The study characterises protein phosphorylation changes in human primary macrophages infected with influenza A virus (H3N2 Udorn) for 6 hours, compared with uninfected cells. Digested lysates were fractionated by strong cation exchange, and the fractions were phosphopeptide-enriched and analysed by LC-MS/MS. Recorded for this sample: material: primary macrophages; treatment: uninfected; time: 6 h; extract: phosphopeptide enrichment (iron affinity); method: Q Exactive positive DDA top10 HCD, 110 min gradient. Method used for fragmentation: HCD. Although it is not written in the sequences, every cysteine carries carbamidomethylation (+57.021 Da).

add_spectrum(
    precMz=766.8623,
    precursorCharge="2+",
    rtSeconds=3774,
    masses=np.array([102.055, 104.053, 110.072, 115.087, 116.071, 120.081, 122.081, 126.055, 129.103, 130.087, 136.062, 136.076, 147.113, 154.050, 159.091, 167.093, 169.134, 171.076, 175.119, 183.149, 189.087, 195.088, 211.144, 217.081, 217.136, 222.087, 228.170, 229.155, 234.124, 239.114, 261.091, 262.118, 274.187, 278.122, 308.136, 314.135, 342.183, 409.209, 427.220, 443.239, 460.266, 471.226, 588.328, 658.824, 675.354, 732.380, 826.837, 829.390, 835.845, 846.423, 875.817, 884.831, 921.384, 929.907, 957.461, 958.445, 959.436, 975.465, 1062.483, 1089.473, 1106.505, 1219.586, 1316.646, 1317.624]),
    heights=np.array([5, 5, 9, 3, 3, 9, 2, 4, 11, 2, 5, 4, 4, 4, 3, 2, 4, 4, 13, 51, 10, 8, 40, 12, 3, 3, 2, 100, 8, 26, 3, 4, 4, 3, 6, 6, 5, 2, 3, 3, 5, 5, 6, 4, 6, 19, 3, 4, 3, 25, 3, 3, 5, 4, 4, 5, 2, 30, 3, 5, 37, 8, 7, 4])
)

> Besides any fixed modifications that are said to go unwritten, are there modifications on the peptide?
Negative.

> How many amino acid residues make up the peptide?
14 residues.

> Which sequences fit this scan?
SEPLMENGSGAWVR
Certainty: high, 99%

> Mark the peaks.
175.119 → y1
274.187 → y2
460.266 → y3
588.328 → y5
675.354 → y6
732.380 → y7
846.423 → y8
975.465 → y9
1106.505 → y10
1219.586 → y11
1316.646 → y12
658.824 → y12^2+
217.081 → b2
314.135 → b3
427.220 → b4
443.239 → y3-NH3
829.390 → y8-NH3
957.461 → y9-H2O
958.445 → y9-NH3
1089.473 → y10-NH3
409.209 → b4-H2O
189.087 → a2
342.183 → int(PLM)
471.226 → int(EPLM)
102.055 → immonium E
104.053 → immonium M
159.091 → immonium W

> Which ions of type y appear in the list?
y1, y2, y3, y5, y6, y7, y8, y9, y10, y11 and y12.

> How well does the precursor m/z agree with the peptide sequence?
Computed m/z 766.8617, giving +0.7 ppm error.

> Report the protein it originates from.
Lysosomal alpha-mannosidase (MAN2B1, O00754), residues 826 to 839.

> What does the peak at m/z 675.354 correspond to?
The m/z 675.354 peak is y6, meaning the last 6 residues (SGAWVR), charge 1+.